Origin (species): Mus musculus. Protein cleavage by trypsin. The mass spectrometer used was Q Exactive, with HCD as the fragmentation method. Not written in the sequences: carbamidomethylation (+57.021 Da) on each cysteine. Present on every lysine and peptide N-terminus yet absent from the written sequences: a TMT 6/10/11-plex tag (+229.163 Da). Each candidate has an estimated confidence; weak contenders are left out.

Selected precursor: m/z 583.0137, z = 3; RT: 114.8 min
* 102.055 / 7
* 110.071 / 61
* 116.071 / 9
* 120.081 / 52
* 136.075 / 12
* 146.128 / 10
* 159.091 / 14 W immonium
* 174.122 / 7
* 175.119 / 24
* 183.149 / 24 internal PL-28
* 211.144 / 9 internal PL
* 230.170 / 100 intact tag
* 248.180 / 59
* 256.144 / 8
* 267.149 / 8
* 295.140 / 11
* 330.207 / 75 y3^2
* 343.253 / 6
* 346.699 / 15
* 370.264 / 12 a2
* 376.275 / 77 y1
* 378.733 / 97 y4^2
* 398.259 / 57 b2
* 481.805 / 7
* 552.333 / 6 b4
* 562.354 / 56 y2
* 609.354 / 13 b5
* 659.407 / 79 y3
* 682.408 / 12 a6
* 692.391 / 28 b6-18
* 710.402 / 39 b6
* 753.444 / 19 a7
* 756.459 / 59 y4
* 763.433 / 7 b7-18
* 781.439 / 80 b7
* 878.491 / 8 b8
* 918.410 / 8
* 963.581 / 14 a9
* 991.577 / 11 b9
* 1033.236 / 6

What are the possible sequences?
PAPGGTAPLPPWK (0.99)

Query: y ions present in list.
y1, y2, y3 and y4.

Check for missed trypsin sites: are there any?
None were missed.